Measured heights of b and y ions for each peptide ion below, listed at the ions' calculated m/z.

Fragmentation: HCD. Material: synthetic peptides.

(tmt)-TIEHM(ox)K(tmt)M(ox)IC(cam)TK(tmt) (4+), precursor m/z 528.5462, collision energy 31
319.181	55	y3²⁺
331.218	37	b1
355.705	629	b4²⁺
375.723	19	y4²⁺
376.276	259	y1
405.570	314	b6³⁺
429.223	278	b5²⁺
444.302	92	b2
454.582	407	b7³⁺
467.927	37	y7³⁺
477.323	518	y2
492.277	444	b8³⁺
513.613	55	y8³⁺
545.620	130	b9³⁺
573.345	592	b3
607.852	55	b6²⁺
627.869	351	y6²⁺
637.354	999	y3
681.370	37	b7²⁺
701.387	185	y7²⁺
710.403	185	b4
737.912	55	b8²⁺
750.438	278	y4
897.474	74	y5

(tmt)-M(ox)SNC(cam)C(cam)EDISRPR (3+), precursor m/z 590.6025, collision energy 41
175.119	330	y1
214.640	30	y3²⁺
258.156	80	y4²⁺
272.172	569	y2
314.698	999	y5²⁺
372.212	230	y6²⁺
377.206	90	b1
428.273	40	y3
436.733	40	y7²⁺
464.238	60	b2
515.305	210	y4
516.748	70	y8²⁺
578.281	140	b3
596.763	80	y9²⁺
628.389	280	y5
653.785	360	y10²⁺
697.301	310	y11²⁺
738.311	70	b4
743.416	80	y6
872.458	50	y7
898.342	30	b5
1032.489	50	y8

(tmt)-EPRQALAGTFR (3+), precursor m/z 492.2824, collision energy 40
175.119	759	y1
306.687	340	b3²⁺
322.187	90	y2
359.213	979	b1
370.716	70	b4²⁺
406.235	120	b5²⁺
423.235	70	y3
456.266	70	b2
462.777	140	b6²⁺
480.257	310	y4
498.295	130	b7²⁺
510.291	30	y9²⁺
526.806	300	b8²⁺
551.294	609	y5
558.817	999	y10²⁺
577.330	150	b9²⁺
612.367	100	b3
650.864	50	b10²⁺
664.378	300	y6
735.415	280	y7
740.425	10	b4
811.462	10	b5
863.473	250	y8
924.546	20	b6
1052.605	30	b8
1116.627	20	y10
1153.653	10	b9

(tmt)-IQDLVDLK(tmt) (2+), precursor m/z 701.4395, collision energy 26
343.254	280	b1
376.276	120	y1
471.313	110	b2
489.360	999	y2
586.340	649	b3
604.387	150	y3
699.424	120	b4
703.455	110	y4
798.492	140	b5
816.539	589	y5
913.519	919	b6
931.566	110	y6
1026.603	90	b7
1059.625	220	y7

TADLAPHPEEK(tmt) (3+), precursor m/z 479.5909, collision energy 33
173.092	200	b2
288.119	120	b3
366.210	100	y4²⁺
376.276	80	y1
434.740	200	y5²⁺
483.266	310	y6²⁺
505.318	120	y2
518.785	100	y7²⁺
575.327	40	y8²⁺
632.840	270	y9²⁺
634.361	40	y3
668.359	40	y10²⁺
731.414	999	y4
868.473	40	y5
965.525	40	y6

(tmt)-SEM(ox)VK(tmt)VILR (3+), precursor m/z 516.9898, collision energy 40
175.119	999	y1
288.203	60	y2
317.202	130	b1
401.287	60	y3
429.310	40	y5²⁺
446.245	240	b2
478.845	150	y6²⁺
500.355	80	y4
525.307	190	b5²⁺
574.841	140	b6²⁺
593.280	90	b3
631.383	70	b7²⁺
857.613	30	y5
956.682	20	y6

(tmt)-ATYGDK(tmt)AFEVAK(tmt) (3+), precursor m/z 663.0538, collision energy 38
301.207	450	b1
376.276	420	y1
402.255	240	b2
447.313	470	y2
546.381	350	y3
547.816	210	b6²⁺
565.318	140	b3
583.335	220	b7²⁺
622.340	80	b4
625.897	999	y7²⁺
656.869	220	b8²⁺
675.424	270	y4
683.411	40	y8²⁺
711.922	150	y9²⁺
721.390	589	b9²⁺
737.367	789	b5
770.924	250	b10²⁺
793.453	200	y10²⁺
806.443	170	b11²⁺
822.492	260	y5
843.977	250	y11²⁺
893.529	230	y6